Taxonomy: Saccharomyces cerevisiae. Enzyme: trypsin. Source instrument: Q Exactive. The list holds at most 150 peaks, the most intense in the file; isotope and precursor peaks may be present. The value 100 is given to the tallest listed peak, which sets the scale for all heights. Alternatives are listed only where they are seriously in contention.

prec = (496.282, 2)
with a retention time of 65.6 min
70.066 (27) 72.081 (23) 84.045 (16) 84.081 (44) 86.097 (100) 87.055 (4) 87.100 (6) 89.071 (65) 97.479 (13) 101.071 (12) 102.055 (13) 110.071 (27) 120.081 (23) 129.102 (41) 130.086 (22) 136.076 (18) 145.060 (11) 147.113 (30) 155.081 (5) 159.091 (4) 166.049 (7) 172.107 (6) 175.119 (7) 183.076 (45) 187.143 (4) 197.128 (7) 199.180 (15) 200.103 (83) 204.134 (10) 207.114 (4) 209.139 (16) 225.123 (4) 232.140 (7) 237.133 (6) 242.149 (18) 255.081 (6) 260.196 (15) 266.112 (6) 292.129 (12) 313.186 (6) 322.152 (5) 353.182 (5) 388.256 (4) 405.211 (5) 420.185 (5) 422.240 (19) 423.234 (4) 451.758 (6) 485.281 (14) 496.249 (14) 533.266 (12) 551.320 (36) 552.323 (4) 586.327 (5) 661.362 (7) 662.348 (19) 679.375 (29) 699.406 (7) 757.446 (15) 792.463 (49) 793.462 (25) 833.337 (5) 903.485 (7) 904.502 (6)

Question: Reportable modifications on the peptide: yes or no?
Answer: No, none.

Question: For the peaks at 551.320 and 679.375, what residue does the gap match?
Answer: That is a gap of 128.055, so it matches glutamine (Q) (residue mass 128.059).

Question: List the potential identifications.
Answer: AQLQYQLK
Confidence: 99%
Also possible: none close

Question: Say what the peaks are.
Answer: 147.113: y1 +K; 260.196: y2 +L; 388.256: y3 +Q; 551.320: y4 +Y; 679.375: y5 +Q; 792.463: y6 +L; 200.103: b2 +AQ; 313.186: b3 +L; 129.102: y1-H2O; 130.086: y1-NH3; 662.348: y5-NH3; 903.485: y7-NH3; 183.076: b2-NH3; 423.234: b4-H2O; 172.107: a2; 242.149: int(QL); 292.129: int(QY); 405.211: int(LQY); 420.185: int(QYQ); 84.045: imm(Q-NH3); 84.081: imm(K-NH3); 86.097: imm(L/I); 101.071: imm(Q); 136.076: imm(Y); 87.100: imm(L/I) M+1; 552.323: y4 M+1; 793.462: y6 M+1

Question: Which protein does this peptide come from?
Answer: Malate dehydrogenase, cytoplasmic (MDH2, P22133), residues 35 to 42.

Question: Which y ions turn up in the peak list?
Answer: y1, y2, y3, y4, y5 and y6.

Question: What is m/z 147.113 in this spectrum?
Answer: Peak at m/z 147.113, assigned y1: the last residue (K), charge 1+.